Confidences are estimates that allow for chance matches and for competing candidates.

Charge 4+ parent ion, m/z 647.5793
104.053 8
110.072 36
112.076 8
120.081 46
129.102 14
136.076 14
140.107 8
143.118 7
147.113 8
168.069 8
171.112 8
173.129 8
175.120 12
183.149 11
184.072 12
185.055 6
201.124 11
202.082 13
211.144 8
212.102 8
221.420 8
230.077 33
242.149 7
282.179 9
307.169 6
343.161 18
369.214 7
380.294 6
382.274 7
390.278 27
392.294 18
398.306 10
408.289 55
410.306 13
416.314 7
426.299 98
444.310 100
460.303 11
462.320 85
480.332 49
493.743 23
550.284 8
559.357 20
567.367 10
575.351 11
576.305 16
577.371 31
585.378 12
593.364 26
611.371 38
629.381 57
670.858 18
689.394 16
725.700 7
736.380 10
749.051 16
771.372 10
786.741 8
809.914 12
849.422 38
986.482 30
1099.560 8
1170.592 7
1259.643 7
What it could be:
1) NDLASRNPTFMGLALHC(cam)IASVGSR	0.99
Modifications: carbamidomethylation on C17; Molecular formula: C109H179N35O34S2; Explained intensity: 31%; Cleavages seen: 13 of 23; Protein match: AP-2 complex subunit alpha-2 (AP2A2, O94973); Residues: 118-141; Taxon: Homo sapiens; Neutral mass: 2586.288 Da; Order not shown by the fragments: N1-D2, A4-N7, P8-T9, G12-L13, A19-S23
Marked peaks: 104.053 = imm. M | 110.072 = imm. H | 120.081 = imm. F | 175.120 = y1 | 202.082 = a2 | 230.077 = b2 | 242.149 = int(GLA) | 343.161 = b3 | 493.743 = y9^2 | 550.284 = y10^2 | 576.305 = y6 | 670.858 = y13^2 | 689.394 = y7 | 736.380 = y14^2 | 749.051 = y21^3 | 771.372 = b7 | 786.741 = y22^3 | 809.914 = y15^2 | 849.422 = y8 | 986.482 = y9 | 1099.560 = y10 | 1170.592 = y11

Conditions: The sample is from Homo sapiens. Sample conditions: material: liver tissue; method: LC-MS/MS, Q Exactive HF. The proteins were cleaved with trypsin. Spectra were acquired by HCD fragmentation.